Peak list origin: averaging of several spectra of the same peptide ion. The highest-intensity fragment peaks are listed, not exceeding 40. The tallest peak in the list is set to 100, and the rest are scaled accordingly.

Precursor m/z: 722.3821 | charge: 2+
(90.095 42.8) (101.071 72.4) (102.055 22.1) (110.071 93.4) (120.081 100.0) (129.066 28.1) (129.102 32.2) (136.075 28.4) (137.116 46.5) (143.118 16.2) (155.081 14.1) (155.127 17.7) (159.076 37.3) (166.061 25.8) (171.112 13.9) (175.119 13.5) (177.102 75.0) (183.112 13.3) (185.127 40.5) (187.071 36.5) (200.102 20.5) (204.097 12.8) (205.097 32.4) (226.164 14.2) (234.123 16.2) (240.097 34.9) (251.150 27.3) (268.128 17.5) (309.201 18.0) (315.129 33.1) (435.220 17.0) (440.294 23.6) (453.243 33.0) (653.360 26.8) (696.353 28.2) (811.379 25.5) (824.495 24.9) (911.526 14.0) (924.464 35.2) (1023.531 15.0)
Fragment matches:
y1+ +K(+8.01): 155.127
y2+ +A: 226.164
y4+ +TL: 440.294
y8+: 824.495
y9+ +S: 911.526
b2+ +GF: 205.097
y1-H2O+: 137.116
a2+: 177.102
Q immonium: 101.071
E immonium: 102.055
F immonium: 120.081
Candidates, best first:
1. GFEQASPSTVTLAK(+8.01) (prob. 0.90)
Intensity explained: 36%
Bond coverage: 6 of 13
Protein: Uncharacterized oxidoreductase YhhX (yhhX, P46853)
Residues: 332-345
Organism: Escherichia coli
Residues the ladder does not order: G1-F2, E3-A5, P7-V10, T11-L12

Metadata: The sample comes from Escherichia coli. Note that fragmentation was by HCD.